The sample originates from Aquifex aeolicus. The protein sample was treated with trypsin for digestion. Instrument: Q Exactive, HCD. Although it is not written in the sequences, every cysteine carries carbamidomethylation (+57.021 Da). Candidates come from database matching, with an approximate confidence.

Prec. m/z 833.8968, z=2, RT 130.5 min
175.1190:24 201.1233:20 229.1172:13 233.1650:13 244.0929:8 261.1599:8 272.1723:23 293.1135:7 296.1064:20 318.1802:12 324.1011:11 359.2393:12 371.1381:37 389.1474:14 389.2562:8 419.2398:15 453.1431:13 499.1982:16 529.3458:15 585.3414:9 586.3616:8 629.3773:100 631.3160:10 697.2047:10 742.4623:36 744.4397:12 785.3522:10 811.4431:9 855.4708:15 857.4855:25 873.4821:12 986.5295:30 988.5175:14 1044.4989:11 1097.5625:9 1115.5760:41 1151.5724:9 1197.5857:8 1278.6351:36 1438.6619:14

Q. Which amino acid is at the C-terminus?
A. The residue is arginine (R).

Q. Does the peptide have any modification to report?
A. Modifications to report: none.

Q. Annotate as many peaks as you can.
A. y(1) at 175.1190, y(2) at 272.1723, y(3) at 419.2398, y(5) at 629.3773, y(6) at 742.4623, y(7) at 857.4855, y(8) at 986.5295, y(9) at 1115.5760, y(10) at 1278.6351, y(11) at 1438.6619, b(2) at 229.1172, b(3) at 389.1474, y(9)-H2O at 1097.5625, y(10)-NH3^2+ at 631.3160, b(3)-H2O at 371.1381, a(2) at 201.1233, IF-CO internal at 233.1650, IF internal at 261.1599, YE internal at 293.1135, CY-CO internal at 296.1064, CY internal at 324.1011, CYE internal at 453.1431

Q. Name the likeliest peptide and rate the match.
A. EVCYEEDIPIFPR, very strong, 99%

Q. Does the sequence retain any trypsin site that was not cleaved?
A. None present.

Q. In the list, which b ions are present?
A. b2 and b3.